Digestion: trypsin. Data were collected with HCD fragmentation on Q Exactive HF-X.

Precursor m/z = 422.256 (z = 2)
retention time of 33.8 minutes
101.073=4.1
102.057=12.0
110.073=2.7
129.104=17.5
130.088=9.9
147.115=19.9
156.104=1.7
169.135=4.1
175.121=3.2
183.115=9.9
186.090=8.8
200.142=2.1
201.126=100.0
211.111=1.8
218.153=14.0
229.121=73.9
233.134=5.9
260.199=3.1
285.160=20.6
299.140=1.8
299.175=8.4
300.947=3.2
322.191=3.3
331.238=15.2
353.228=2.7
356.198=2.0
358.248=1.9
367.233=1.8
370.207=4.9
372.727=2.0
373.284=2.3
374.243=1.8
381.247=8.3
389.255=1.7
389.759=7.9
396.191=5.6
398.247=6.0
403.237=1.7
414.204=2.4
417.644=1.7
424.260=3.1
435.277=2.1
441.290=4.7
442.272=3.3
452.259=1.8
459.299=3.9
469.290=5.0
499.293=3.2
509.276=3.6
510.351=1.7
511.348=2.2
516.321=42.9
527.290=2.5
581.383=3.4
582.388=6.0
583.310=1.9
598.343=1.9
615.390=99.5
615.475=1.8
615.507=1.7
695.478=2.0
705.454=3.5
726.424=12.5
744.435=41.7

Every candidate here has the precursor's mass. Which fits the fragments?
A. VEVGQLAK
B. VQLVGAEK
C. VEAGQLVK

Best fit: A
Ion types: b and y; matched: 8 for A, 2 for B and 4 for C.

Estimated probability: 99%
Fragment ions: 201.126 a2, 615.390 y6, 229.121 b2, 516.321 y5, 744.435 y7, 285.160 int VGQ, 147.115 y1, 129.104 y1-18, 331.238 y3, 218.153 y2, 726.424 y7-18, 102.057 Imm-E, 130.088 y1-17, 186.090 int GQ, 299.175 int GQL, 398.247 int VGQL, 441.290 y4-18, 101.073 Imm-Q, 459.299 y4, 442.272 y4-17, 499.293 y5-17, 414.204 int EVGQ, 200.142 y2-18, 211.111 b2-18